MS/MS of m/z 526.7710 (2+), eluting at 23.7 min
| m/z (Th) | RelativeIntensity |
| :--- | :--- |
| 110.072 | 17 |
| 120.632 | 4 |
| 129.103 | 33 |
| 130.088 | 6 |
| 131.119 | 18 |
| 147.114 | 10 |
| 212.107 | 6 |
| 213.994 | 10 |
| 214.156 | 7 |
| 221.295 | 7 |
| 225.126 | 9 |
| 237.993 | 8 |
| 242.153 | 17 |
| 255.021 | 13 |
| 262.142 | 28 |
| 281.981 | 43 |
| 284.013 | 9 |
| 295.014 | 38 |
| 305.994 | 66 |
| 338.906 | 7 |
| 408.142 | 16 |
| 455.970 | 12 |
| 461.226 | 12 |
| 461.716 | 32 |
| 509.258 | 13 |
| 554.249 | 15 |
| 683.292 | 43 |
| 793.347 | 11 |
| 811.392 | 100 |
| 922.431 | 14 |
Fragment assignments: 811.392 (y6) | 683.292 (y5) | 129.103 (y1-H2O) | 461.716 (y7-NH3^2) | 262.142 (y2) | 242.153 (b2) | 408.142 (internal-YED) | 554.249 (y4) | 922.431 (y7-NH3) | 461.226 (y7-H2O^2) | 147.114 (y1) | 225.126 (b2-NH3) | 214.156 (a2) | 130.088 (y1-NH3)
Call: IQKEYEDK [confident]
PTMs: none
Calculated mass: 1051.5186 Da
Precursor error: +8.4 ppm
Intensity explained: 55%
Cleavages seen: 5 of 7
Protein's organism: Homo sapiens
Measured neutral mass: 1051.527 Da
Residues the ladder does not order: I1-Q2, Y5-E6

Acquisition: Origin (species): Homo sapiens. Digestion was done with trypsin. Frag. method: HCD.